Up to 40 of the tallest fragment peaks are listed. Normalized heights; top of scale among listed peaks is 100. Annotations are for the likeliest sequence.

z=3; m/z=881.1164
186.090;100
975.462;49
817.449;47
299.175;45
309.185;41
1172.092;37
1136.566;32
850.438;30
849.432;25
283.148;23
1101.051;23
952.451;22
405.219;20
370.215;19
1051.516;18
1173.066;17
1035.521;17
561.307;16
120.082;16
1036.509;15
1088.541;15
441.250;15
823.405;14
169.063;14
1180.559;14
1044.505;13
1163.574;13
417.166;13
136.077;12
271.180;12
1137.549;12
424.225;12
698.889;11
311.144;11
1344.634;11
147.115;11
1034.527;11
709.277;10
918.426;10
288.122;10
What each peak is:
147.115  y1
405.219  y4
561.307  y6
975.462  y10
1088.541  y11
1044.505  y20++
1101.051  y21++
1136.566  y22++
1172.092  y23++
186.090  b2
299.175  b3
370.215  b4
441.250  b5
1163.574  y23-NH3++
169.063  b2-NH3
424.225  b5-NH3
271.180  a3
136.077  imm Y
Candidate: ANIAALNQIHYDGATIGNNEGVGNSK, probability 90%
Modified residues: none | Molecular formula: C111H177N35O40 | Share of listed intensity explained: 54% | Backbone bonds with an ion: 10 of 25 | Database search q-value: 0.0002 | Residues whose order the peaks leave open: A1-N2, N7-T15, G17-E20, G21-V22, G23-S25
Likely also present: TGEEYEVEADDYLAR (2+), giving b3 288.122, b4 417.166, b6 709.277, y7 823.405, y8 952.451, y9 1051.516, y10 1180.559

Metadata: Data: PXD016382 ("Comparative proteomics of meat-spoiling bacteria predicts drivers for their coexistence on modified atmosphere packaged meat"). The sample: material: bacterial cells; medium: meat simulation medium; time: exponential growth phase. Enzymatic digestion was performed using trypsin. Setup: Q Exactive HF-X, HCD.